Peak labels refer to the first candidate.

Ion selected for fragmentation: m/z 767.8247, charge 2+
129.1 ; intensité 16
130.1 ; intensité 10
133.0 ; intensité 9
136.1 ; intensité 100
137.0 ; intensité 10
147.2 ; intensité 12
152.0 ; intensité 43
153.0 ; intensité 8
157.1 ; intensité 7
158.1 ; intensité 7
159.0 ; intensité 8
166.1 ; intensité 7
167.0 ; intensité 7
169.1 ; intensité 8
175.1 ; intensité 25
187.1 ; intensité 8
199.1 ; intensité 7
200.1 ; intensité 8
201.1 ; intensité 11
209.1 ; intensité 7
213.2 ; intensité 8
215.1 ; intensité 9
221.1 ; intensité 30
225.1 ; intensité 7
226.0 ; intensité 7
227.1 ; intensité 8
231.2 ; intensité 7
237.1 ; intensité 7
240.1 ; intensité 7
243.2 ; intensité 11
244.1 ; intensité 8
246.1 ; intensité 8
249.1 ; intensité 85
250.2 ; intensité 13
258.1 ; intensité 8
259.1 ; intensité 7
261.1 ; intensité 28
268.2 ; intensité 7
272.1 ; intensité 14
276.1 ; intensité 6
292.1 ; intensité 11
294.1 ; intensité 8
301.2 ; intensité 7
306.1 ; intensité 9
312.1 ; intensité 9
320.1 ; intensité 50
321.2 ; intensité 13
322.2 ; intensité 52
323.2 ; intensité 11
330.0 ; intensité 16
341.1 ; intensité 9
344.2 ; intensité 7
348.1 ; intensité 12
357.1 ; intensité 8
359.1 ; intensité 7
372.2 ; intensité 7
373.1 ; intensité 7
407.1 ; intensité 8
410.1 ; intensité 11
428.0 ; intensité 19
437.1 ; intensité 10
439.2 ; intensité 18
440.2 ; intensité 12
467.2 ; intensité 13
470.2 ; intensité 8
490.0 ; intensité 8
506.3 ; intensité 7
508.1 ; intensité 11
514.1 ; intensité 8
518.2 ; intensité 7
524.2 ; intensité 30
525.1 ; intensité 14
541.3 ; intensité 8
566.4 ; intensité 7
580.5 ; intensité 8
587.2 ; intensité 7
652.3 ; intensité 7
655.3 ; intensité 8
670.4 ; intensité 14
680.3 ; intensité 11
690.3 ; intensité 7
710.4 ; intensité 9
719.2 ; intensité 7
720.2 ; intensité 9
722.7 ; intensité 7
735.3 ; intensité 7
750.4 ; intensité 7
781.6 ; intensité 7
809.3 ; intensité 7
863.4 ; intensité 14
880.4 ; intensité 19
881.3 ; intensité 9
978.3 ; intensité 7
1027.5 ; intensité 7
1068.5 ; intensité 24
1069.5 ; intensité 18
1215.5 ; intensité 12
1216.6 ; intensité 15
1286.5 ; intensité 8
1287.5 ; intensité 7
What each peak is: 157.1 -> y1-H2O | 158.1 -> y1-NH3 | 175.1 -> y1 | 221.1 -> a2 | 231.2 -> b2-H2O | 249.1 -> b2 | 292.1 -> a3 | 320.1 -> b3 | 322.2 -> y2 | 437.1 -> y3 | 439.2 -> a4 | 467.2 -> b4 | 524.2 -> b5 | 525.1 -> b5 isotope | 566.4 -> y4 | 655.3 -> b6 | 680.3 -> y5 | 809.3 -> y6 | 863.4 -> y7-NH3 | 880.4 -> y7 | 881.3 -> y7 isotope | 1068.5 -> y9 | 1069.5 -> y9 isotope | 1215.5 -> y10 | 1286.5 -> y11 | 1287.5 -> y11 isotope
Best match: [Ammonia-loss]-QHAFGMAENEDFR (0.99)
Theoretical neutral mass: 1533.6307 Da; Intensity explained: 39%; Cleavages seen: 11 of 12; Organism: Mus musculus; Precursor neutral mass: 1533.635 Da

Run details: Sample species: Mus musculus. MS instrument: Orbitrap Fusion Lumos. Fragment masses are of low resolution, good to about 0.5 m/z.